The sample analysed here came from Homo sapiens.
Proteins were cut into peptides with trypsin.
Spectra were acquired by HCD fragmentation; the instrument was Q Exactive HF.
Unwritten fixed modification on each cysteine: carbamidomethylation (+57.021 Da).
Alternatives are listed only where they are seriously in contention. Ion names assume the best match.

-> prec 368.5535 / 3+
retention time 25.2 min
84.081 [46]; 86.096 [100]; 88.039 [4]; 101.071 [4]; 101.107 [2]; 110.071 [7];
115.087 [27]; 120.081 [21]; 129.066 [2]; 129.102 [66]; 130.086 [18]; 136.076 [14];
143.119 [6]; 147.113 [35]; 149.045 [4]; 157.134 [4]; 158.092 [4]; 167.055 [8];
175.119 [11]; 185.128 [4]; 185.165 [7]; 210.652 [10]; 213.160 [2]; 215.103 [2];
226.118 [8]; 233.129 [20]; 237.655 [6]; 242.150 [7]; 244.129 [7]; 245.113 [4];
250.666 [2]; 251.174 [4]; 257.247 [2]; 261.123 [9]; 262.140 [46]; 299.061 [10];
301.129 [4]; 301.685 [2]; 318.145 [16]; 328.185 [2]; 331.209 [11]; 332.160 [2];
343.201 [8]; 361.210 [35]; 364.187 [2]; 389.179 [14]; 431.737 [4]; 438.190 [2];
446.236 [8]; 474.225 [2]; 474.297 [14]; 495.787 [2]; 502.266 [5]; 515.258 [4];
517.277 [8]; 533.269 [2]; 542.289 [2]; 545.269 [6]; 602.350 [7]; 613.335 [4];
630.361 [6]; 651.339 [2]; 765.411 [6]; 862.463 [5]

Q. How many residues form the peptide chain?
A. Number of residues: 10.

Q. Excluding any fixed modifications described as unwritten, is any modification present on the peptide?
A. Modifications to report: none.

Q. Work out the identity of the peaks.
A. 84.081 (imm(K-NH3)), 86.096 (imm(L/I)), 88.039 (imm(D)), 101.071 (int. GA-CO), 101.107 (imm(K)), 129.066 (int. GA), 129.102 (y1-H2O), 130.086 (y1-NH3), 136.076 (imm(Y)), 147.113 (y1), 157.134 (int. AL-CO), 185.128 (int. AL), 185.165 (int. LV-CO), 213.160 (int. LV), 215.103 (int. VD), 233.129 (int. PY-CO), 244.129 (y2-H2O), 245.113 (y2-NH3), 261.123 (int. PY), 262.140 (y2), 301.685 (y6++), 318.145 (int. PYG), 328.185 (int. LVD), 343.201 (y3-H2O), 361.210 (y3), 389.179 (int. PYGA), 431.737 (y8++), 474.297 (y4), 495.787 (y9++), 502.266 (int. PYGAL), 542.289 (b5-NH3), 602.350 (y6), 613.335 (b6-NH3), 630.361 (b6), 765.411 (y7), 862.463 (y8)

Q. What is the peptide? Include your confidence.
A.
1) LKPYGALVDK (99%)
Probably co-isolated: AAVYHHFISDGVR, charge 4, m/z 368.69; its peaks: 175.119 (y1), 242.150 (b3), 331.209 (y3), 446.236 (y4), 533.269 (y5)